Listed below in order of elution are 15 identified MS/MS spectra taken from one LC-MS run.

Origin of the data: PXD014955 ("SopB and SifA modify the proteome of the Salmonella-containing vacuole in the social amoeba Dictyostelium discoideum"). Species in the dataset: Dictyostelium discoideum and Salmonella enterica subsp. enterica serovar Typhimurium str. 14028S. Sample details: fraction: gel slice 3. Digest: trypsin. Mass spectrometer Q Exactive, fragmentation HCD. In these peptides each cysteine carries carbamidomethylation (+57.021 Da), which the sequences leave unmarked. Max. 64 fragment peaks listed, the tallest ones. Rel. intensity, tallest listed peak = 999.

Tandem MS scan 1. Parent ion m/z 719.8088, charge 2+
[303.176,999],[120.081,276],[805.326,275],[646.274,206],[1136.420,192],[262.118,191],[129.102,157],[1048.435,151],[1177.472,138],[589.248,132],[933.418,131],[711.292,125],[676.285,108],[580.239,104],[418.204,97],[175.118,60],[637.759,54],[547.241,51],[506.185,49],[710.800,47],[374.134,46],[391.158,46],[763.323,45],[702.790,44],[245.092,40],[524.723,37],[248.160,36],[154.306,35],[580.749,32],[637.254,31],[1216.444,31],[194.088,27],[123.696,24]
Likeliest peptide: FNEDKEEEDQR (confidence 0.99)
Ions assigned: immonium F = 120.081 | y1+ = 175.118 | b2-NH3+ = 245.092 | b2+ = 262.118 | y2+ = 303.176 | b3-NH3+ = 374.134 | b3+ = 391.158 | y3+ = 418.204 | b4+ = 506.185 | y8++ = 524.723 | y4+ = 547.241 | y9-H2O++ = 580.239 | y9-NH3++ = 580.749 | y9++ = 589.248 | y10-H2O++ = 637.254 | y10-NH3++ = 637.759 | y10++ = 646.274 | y5+ = 676.285 | p-H2O++ = 710.800 | p-NH3++ = 711.292 | b6+ = 763.323 | y6+ = 805.326 | y7+ = 933.418 | y8+ = 1048.435 | b9+ = 1136.420 | y9+ = 1177.472

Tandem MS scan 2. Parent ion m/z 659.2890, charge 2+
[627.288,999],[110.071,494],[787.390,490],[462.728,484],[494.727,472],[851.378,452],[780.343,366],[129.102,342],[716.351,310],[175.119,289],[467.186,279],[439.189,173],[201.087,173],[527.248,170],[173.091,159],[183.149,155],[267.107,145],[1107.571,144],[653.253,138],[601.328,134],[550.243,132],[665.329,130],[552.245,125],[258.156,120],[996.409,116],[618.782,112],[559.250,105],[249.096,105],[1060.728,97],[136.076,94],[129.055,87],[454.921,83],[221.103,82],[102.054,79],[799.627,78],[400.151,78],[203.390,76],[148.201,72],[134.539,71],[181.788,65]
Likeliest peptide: AEEHADLTEM(ox)R (confidence 0.99)
Ions assigned: immonium E = 102.054 | immonium H = 110.071 | a2+ = 173.091 | y1+ = 175.119 | b2+ = 201.087 | internal EH-H2O = 249.096 | y2-CH4SO+ = 258.156 | internal EH = 267.107 | y8-CH4SO++ = 462.728 | b4+ = 467.186 | y8++ = 494.727 | y9-CH4SO++ = 527.248 | y9-H2O++ = 550.243 | y4+ = 552.245 | y9++ = 559.250 | y5-CH4SO+ = 601.328 | p-CH4SO++ = 627.288 | b6+ = 653.253 | y5+ = 665.329 | y6-CH4SO+ = 716.351 | y6+ = 780.343 | y7-CH4SO+ = 787.390 | y7+ = 851.378 | b9+ = 996.409

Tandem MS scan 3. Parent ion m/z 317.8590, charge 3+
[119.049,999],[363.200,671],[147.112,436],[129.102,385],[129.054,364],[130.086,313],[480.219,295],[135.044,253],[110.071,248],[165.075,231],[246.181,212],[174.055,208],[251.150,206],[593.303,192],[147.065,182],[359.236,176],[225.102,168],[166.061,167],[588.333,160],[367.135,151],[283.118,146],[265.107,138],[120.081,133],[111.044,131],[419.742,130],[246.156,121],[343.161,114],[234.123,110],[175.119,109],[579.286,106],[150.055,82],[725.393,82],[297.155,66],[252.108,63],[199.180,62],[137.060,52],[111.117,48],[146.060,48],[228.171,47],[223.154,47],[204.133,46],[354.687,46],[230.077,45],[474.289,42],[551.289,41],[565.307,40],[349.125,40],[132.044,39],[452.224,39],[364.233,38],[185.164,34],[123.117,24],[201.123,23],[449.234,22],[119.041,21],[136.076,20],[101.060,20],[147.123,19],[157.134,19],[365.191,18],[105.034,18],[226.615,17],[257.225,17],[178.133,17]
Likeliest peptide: LIHNDIVK (confidence 0.99)
Ions assigned: immonium H = 110.071 | y1-H2O+ = 129.102 | y1-NH3+ = 130.086 | y1+ = 147.112 | a2+ = 199.180 | y2-H2O+ = 228.171 | y2+ = 246.181 | b5++ = 297.155 | internal NDI = 343.161 | y6-NH3++ = 354.687 | y6++ = 363.200 | b3+ = 364.233 | internal IHN = 365.191 | internal HND = 367.135 | y7++ = 419.742 | y4+ = 474.289 | internal IHND = 480.219 | a5+ = 565.307 | y5+ = 588.333 | b5+ = 593.303 | y6+ = 725.393

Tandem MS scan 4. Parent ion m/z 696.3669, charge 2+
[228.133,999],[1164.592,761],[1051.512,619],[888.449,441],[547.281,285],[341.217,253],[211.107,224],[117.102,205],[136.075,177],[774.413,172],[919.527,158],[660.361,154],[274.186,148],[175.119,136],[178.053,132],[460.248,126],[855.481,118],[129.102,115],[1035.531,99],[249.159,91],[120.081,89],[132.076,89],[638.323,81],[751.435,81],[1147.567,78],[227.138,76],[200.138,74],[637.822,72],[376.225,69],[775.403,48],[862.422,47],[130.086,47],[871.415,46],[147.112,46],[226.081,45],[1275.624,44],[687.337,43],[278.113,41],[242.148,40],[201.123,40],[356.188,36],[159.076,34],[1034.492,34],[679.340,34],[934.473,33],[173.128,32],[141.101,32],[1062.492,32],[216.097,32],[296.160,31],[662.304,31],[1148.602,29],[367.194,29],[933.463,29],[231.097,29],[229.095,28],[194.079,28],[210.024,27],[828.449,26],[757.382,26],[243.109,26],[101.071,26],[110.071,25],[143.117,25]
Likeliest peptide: VQLYNNLSGEVR (confidence 0.99)
Ions assigned: immonium Q = 101.071 | immonium Y = 136.075 | internal LS-CO = 173.128 | y1+ = 175.119 | a2+ = 200.138 | internal LS = 201.123 | b2-NH3+ = 211.107 | b2+ = 228.133 | internal QL = 242.148 | y2+ = 274.186 | internal YN = 278.113 | b3+ = 341.217 | y4+ = 460.248 | y5+ = 547.281 | y11-H2O++ = 637.822 | y11-NH3++ = 638.323 | y6+ = 660.361 | y7-NH3+ = 757.382 | y7+ = 774.413 | y8-NH3+ = 871.415 | y8+ = 888.449 | y9-NH3+ = 1034.492 | y9+ = 1051.512 | y10-NH3+ = 1147.567 | y10+ = 1164.592 | y11-NH3+ = 1275.624

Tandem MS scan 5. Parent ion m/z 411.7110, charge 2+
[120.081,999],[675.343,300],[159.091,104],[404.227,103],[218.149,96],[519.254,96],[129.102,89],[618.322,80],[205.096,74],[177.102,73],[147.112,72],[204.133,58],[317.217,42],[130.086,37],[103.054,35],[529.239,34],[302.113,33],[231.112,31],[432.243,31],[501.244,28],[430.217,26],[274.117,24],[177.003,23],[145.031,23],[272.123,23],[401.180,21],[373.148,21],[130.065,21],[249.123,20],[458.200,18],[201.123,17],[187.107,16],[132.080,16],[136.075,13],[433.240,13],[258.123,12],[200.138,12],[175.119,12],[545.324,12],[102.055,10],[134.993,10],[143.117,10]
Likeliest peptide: FGVDWAK (confidence 0.99)
Ions assigned: immonium F = 120.081 | y1-H2O+ = 129.102 | y1-NH3+ = 130.086 | y1+ = 147.112 | immonium W = 159.091 | a2+ = 177.102 | y2-H2O+ = 200.138 | y2-NH3+ = 201.123 | b2+ = 205.096 | y2+ = 218.149 | internal WA = 258.123 | internal GVD = 272.123 | internal DW-CO = 274.117 | internal DW = 302.113 | internal DWA = 373.148 | b4-H2O+ = 401.180 | y3+ = 404.227 | internal GVDW = 458.200 | y4-H2O+ = 501.244 | y4+ = 519.254 | y5+ = 618.322 | y6+ = 675.343

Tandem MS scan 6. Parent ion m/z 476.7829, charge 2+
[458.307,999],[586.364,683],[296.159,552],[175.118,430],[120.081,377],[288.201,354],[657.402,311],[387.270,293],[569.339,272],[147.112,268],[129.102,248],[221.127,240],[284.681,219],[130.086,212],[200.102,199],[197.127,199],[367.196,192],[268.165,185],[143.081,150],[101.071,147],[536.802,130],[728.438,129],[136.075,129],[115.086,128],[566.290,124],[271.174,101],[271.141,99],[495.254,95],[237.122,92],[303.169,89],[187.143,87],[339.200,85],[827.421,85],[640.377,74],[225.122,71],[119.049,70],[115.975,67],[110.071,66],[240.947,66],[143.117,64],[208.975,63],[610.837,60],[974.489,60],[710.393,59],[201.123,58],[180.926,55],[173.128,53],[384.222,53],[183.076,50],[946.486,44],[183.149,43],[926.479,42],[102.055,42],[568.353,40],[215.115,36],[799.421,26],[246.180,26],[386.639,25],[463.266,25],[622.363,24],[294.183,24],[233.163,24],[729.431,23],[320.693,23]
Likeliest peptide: (pyro)-QLAAQAVIR (confidence 0.99)
Ions assigned: immonium Q = 101.071 | internal AA-CO = 115.086 | internal AA = 143.081 | y1+ = 175.118 | a2+ = 197.127 | internal AQ = 200.102 | b2+ = 225.122 | a3+ = 268.165 | internal AAQ = 271.141 | y2-NH3+ = 271.174 | y2+ = 288.201 | b3+ = 296.159 | y6-NH3++ = 320.693 | a4+ = 339.200 | b4+ = 367.196 | internal LAAQ = 384.222 | y3+ = 387.270 | y4+ = 458.307 | b5+ = 495.254 | b6+ = 566.290 | y5-NH3+ = 569.339 | y5+ = 586.364 | y6-NH3+ = 640.377 | y6+ = 657.402 | y7+ = 728.438

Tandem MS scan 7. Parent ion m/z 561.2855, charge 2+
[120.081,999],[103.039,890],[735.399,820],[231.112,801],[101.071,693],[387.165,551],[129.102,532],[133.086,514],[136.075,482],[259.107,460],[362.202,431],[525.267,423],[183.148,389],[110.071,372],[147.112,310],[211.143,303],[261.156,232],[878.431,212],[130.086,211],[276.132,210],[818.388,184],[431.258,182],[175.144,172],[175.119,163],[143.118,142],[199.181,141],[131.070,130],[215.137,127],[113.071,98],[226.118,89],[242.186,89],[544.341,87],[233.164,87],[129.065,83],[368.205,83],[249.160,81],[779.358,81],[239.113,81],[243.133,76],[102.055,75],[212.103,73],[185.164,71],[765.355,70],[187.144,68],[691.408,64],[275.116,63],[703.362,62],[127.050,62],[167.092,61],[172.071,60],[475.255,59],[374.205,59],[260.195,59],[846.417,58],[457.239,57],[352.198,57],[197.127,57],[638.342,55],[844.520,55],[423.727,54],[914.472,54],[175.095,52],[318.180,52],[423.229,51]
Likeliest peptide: (pyro)-QFQPLYTNK (confidence 0.99)
Ions assigned: immonium Q = 101.071 | immonium F = 120.081 | y1-H2O+ = 129.102 | y1-NH3+ = 130.086 | immonium Y = 136.075 | y1+ = 147.112 | internal PL-CO = 183.148 | internal PL = 211.143 | internal QP = 226.118 | a2+ = 231.112 | b2+ = 259.107 | y2+ = 261.156 | internal FQ = 276.132 | y3+ = 362.202 | y6++ = 368.205 | internal PLY = 374.205 | b3+ = 387.165 | y7-H2O++ = 423.229 | y7-H2O++ iso1 = 423.727 | internal PLYT = 475.255 | y4+ = 525.267 | y6+ = 735.399

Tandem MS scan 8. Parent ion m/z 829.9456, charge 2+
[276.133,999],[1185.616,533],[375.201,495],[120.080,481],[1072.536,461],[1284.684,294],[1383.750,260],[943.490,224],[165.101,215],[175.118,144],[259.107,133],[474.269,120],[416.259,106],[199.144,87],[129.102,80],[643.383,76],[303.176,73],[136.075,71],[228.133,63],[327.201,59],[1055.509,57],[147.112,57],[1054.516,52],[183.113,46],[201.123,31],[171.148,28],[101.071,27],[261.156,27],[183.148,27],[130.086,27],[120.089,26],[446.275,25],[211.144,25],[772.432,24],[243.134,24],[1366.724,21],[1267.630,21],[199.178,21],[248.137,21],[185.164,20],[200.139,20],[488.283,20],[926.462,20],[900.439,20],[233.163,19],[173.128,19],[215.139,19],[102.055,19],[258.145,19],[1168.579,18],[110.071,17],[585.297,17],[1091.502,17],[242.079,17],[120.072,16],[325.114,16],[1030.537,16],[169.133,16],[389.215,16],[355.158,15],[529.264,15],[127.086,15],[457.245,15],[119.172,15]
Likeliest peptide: FQVVIENGENILQR (confidence 0.99)
Ions assigned: immonium Q = 101.071 | immonium E = 102.055 | immonium F = 120.080 | internal VV-CO = 171.148 | y1+ = 175.118 | internal VV = 199.144 | internal QV-CO = 200.139 | internal IE-CO = 215.139 | internal QV = 228.133 | internal IE = 243.134 | a2+ = 248.137 | b2-NH3+ = 259.107 | b2+ = 276.133 | y2+ = 303.176 | internal QVV = 327.201 | b3+ = 375.201 | y3+ = 416.259 | a4+ = 446.275 | b4-NH3+ = 457.245 | b4+ = 474.269 | y5+ = 643.383 | y6+ = 772.432 | y8-NH3+ = 926.462 | y8+ = 943.490 | y9-H2O+ = 1054.516 | y9-NH3+ = 1055.509 | y9+ = 1072.536 | y10+ = 1185.616 | y11+ = 1284.684 | y12-NH3+ = 1366.724 | y12+ = 1383.750

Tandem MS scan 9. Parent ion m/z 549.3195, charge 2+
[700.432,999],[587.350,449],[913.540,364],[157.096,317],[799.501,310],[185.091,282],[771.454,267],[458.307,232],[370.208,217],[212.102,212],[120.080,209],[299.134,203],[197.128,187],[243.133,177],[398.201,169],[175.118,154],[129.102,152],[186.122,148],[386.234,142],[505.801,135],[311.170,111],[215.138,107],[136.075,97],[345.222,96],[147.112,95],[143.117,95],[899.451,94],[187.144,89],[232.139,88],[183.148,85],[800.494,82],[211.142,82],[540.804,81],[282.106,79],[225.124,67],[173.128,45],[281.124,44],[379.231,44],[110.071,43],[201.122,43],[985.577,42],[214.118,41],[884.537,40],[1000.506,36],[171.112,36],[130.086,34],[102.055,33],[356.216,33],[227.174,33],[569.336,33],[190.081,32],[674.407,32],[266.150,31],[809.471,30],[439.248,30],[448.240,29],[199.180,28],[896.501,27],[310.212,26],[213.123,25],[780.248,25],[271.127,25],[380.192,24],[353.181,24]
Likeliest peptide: SPNVLELIGR (confidence 0.99)
Ions assigned: immonium E = 102.055 | internal IG-CO = 143.117 | a2+ = 157.096 | internal IG = 171.112 | y1+ = 175.118 | b2+ = 185.091 | internal NV-CO = 186.122 | internal LI-CO = 199.180 | internal PN = 212.102 | internal NV = 214.118 | internal LE-CO = 215.138 | internal LE-H2O = 225.124 | internal LI = 227.174 | y2+ = 232.139 | internal LE = 243.133 | b3-H2O+ = 281.124 | b3-NH3+ = 282.106 | b3+ = 299.134 | internal PNV = 311.170 | y3+ = 345.222 | internal LEL = 356.216 | a4+ = 370.208 | b4-H2O+ = 380.192 | b4+ = 398.201 | y4+ = 458.307 | y9++ = 505.801 | p-NH3++ = 540.804 | y5-H2O+ = 569.336 | y5+ = 587.350 | y6+ = 700.432 | y7+ = 799.501 | y8+ = 913.540

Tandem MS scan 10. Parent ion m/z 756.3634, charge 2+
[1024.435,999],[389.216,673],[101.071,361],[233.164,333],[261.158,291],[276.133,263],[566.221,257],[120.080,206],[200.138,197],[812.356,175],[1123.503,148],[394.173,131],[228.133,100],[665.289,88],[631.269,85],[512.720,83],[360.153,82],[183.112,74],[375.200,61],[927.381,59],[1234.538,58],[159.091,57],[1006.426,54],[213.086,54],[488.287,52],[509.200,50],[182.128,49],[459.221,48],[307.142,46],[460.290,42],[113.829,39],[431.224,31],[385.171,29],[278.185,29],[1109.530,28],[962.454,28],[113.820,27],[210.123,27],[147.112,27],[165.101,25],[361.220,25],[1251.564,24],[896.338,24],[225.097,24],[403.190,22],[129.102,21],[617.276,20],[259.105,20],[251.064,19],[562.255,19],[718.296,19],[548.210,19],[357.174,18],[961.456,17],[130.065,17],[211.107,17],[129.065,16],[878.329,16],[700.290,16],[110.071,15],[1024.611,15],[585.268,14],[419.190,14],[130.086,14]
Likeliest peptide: IFQVPDFVGDSCK (confidence 0.99)
Ions assigned: immonium Q = 101.071 | immonium F = 120.080 | y1-H2O+ = 129.102 | y1-NH3+ = 130.086 | y1+ = 147.112 | internal QV-CO = 200.138 | internal PD = 213.086 | internal QV = 228.133 | a2+ = 233.164 | b2+ = 261.158 | internal FQ = 276.133 | y2+ = 307.142 | internal PDF = 360.153 | a3+ = 361.220 | internal FQV = 375.200 | b3+ = 389.216 | y3+ = 394.173 | internal DFVG = 419.190 | internal VPDF = 459.221 | a4+ = 460.290 | b4+ = 488.287 | y4+ = 509.200 | y9++ = 512.720 | y5-H2O+ = 548.210 | y10++ = 562.255 | y5+ = 566.221 | y11-H2O++ = 617.276 | internal PDFVGD = 631.269 | y6+ = 665.289 | y7+ = 812.356 | y8+ = 927.381 | y9-H2O+ = 1006.426 | y9+ = 1024.435 | y10+ = 1123.503 | y11-NH3+ = 1234.538 | y11+ = 1251.564

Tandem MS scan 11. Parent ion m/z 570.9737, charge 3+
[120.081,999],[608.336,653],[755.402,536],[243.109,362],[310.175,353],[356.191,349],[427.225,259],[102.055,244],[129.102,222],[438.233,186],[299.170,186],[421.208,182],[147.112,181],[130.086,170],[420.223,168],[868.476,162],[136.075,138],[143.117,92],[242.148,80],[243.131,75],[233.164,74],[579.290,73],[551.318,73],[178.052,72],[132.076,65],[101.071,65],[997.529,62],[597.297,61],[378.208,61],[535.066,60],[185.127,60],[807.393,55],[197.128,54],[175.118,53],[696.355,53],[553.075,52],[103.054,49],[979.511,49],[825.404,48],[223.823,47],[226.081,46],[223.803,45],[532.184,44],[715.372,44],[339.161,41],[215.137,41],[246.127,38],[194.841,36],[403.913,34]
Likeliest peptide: NQIASTVELFGIQYK (confidence 0.99)
Ions assigned: immonium Q = 101.071 | immonium E = 102.055 | immonium F = 120.081 | y1-H2O+ = 129.102 | y1-NH3+ = 130.086 | immonium Y = 136.075 | y1+ = 147.112 | internal IA = 185.127 | internal EL-CO = 215.137 | b2-NH3+ = 226.081 | internal QI = 242.148 | b2+ = 243.109 | internal EL = 243.131 | internal GIQ = 299.170 | y2+ = 310.175 | b3-NH3+ = 339.161 | b3+ = 356.191 | y6++ = 378.208 | y3-H2O+ = 420.223 | y3-NH3+ = 421.208 | b4+ = 427.225 | y3+ = 438.233 | y4+ = 551.318 | b6-H2O+ = 597.297 | y5+ = 608.336 | b7-H2O+ = 696.355 | y6+ = 755.402 | b8-H2O+ = 825.404 | y7+ = 868.476 | y8-H2O+ = 979.511 | y8+ = 997.529

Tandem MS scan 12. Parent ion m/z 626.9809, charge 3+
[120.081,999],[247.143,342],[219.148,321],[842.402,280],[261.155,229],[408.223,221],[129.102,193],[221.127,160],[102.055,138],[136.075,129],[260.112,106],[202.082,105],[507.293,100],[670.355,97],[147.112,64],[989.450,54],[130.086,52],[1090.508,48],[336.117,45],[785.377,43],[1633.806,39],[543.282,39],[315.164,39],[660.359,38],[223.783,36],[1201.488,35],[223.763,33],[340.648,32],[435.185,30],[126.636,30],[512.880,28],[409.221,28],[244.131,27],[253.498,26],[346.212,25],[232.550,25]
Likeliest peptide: VFVSNLETFGDYVFNK (confidence 0.99)
Ions assigned: immonium E = 102.055 | immonium F = 120.081 | y1-H2O+ = 129.102 | y1-NH3+ = 130.086 | immonium Y = 136.075 | y1+ = 147.112 | internal SN = 202.082 | a2+ = 219.148 | y2-NH3+ = 244.131 | b2+ = 247.143 | y2+ = 261.155 | internal SNL = 315.164 | internal GDY = 336.117 | b3+ = 346.212 | y3+ = 408.223 | internal ETFG = 435.185 | y4+ = 507.293 | y5+ = 670.355 | y6+ = 785.377 | y7+ = 842.402 | y9+ = 1090.508

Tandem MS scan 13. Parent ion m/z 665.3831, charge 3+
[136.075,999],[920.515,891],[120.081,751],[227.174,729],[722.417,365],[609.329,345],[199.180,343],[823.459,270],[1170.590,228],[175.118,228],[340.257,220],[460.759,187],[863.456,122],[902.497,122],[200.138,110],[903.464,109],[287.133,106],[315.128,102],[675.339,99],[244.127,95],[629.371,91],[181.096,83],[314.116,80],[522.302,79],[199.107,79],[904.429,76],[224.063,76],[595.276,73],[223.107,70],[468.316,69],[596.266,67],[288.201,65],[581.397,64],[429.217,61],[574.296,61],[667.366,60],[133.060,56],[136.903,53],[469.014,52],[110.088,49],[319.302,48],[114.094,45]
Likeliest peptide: ILILGAGSVSYPTISYLAR (confidence 0.99)
Ions assigned: immonium Y = 136.075 | y1+ = 175.118 | internal PT-H2O = 181.096 | internal PT = 199.107 | a2+ = 199.180 | b2+ = 227.174 | internal GSV = 244.127 | b3+ = 340.257 | y8++ = 460.759 | y4+ = 522.302 | b6+ = 581.397 | y5+ = 609.329 | y6+ = 722.417 | y7+ = 823.459 | y8-H2O+ = 902.497 | y8+ = 920.515 | y10+ = 1170.590

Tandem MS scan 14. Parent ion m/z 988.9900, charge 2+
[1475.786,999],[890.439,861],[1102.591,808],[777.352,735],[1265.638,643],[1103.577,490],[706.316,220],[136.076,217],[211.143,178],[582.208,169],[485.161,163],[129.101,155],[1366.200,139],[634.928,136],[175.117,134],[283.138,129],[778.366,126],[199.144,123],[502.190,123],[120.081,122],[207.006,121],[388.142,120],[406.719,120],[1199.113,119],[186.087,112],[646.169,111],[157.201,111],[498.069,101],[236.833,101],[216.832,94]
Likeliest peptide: SDANNPLYLVLACEELR (confidence 0.99)
Ions assigned: immonium Y = 136.076 | y1+ = 175.117 | internal AN = 186.087 | internal PL = 211.143 | b4+ = 388.142 | b5-NH3+ = 485.161 | b5+ = 502.190 | b6-NH3+ = 582.208 | y5+ = 706.316 | y6+ = 777.352 | y7+ = 890.439 | y9+ = 1102.591 | y10+ = 1265.638 | y12+ = 1475.786

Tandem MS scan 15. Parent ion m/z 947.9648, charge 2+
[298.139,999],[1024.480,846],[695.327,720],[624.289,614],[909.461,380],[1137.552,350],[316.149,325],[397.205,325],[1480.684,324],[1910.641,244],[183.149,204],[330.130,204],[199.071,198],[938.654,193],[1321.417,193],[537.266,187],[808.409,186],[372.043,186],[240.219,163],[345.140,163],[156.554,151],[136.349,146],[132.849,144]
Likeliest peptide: ESVVDDLLDTIASGDAFK (confidence 0.90)
Ions assigned: b2-H2O+ = 199.071 | b3-H2O+ = 298.139 | b3+ = 316.149 | b4-H2O+ = 397.205 | y5+ = 537.266 | y6+ = 624.289 | y7+ = 695.327 | y8+ = 808.409 | y9+ = 909.461 | y10+ = 1024.480 | y11+ = 1137.552 | y14+ = 1480.684